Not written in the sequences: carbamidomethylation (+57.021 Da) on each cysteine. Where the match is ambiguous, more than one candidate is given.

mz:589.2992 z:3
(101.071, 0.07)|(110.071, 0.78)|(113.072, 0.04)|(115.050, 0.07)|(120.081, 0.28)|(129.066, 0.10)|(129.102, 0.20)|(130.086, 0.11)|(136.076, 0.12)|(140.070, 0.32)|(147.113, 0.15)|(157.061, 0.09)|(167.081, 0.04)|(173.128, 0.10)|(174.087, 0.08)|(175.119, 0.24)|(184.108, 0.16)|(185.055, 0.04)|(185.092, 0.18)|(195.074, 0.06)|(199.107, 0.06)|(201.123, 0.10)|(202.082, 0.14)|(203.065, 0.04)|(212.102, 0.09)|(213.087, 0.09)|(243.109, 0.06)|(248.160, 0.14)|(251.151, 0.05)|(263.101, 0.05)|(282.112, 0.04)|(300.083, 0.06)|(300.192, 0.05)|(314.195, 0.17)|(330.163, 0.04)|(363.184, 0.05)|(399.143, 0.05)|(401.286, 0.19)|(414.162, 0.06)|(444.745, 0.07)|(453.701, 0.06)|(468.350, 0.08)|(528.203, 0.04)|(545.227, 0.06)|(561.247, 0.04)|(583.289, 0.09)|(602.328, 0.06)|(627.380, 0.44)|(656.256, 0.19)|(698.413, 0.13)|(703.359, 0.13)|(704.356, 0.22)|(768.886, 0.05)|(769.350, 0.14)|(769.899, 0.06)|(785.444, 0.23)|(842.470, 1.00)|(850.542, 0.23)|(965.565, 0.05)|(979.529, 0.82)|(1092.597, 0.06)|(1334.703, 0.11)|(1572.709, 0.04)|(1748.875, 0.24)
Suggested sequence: QTSDNQLHGSAPELIR
Est. probability: 0.99
Chemical formula: C73H120N24O27 | Monoisotopic mass: 1764.8755 Da | Mass error: +0.2 ppm | Intensity explained: 57% | Bond coverage: 10 of 15 | Observed mass: 1764.876 Da
Ions assigned:
| m/z | ion |
|---|---|
| 101.07 | a1 |
| 110.07 | immonium H |
| 175.12 | y1 |
| 185.06 | internal SD-H2O |
| 203.07 | internal SD |
| 212.10 | b2-H2O |
| 213.09 | b2-NH3 |
| 243.11 | internal NQ |
| 251.15 | internal LH |
| 314.20 | y5(2+) |
| 401.29 | y3 |
| 414.16 | b4-H2O |
| 453.70 | b8-H2O(2+) |
| 528.20 | b5-H2O |
| 561.25 | b11-H2O(2+) |
| 583.29 | p-H2O(3+) |
| 602.33 | y11-NH3(2+) |
| 627.38 | y5 |
| 656.26 | b6-H2O |
| 698.41 | y6 |
| 768.89 | y14(2+) |
| 769.35 | b7-H2O |
| 785.44 | y7 |
| 842.47 | y8 |
| 979.53 | y9 |
| 1092.60 | y10 |
| 1334.70 | y12 |

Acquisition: Proteins were cut into peptides with trypsin. The spectra were recorded on Q Exactive. Where isotope peaks gave a fragment's charge, it was converted to its singly charged m/z.